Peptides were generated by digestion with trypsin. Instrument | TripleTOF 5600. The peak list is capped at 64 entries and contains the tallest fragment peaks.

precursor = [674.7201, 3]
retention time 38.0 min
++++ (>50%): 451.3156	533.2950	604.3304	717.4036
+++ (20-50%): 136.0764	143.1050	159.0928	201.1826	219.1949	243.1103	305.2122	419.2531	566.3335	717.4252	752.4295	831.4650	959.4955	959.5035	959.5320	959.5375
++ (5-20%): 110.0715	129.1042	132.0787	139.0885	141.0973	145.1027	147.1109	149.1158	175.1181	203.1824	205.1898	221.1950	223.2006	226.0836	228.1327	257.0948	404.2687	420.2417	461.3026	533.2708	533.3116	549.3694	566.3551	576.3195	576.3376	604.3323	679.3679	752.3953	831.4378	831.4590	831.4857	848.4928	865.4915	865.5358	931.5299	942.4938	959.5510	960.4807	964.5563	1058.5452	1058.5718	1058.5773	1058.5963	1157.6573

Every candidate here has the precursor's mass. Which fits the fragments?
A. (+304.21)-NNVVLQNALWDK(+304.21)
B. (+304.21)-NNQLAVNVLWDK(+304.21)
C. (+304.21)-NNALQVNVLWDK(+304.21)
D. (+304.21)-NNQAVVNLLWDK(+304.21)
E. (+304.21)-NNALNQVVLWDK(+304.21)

(E)
Matching b and y ions: 7 for A, 8 for B, 10 for C, 8 for D and 12 for E.

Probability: 99%
Ions assigned:
451.3156 → y1
566.3551 → y2
752.4295 → y3
865.4915 → y4
419.2531 → b1
533.2950 → b2
604.3323 → b3
717.4252 → b4
831.4650 → b5
959.5320 → b6
1058.5963 → b7
1157.6573 → b8
848.4928 → y4-NH3
942.4938 → b6-NH3
576.3376 → a3
931.5299 → a6
159.0928 → imm W
305.2122 → whole tag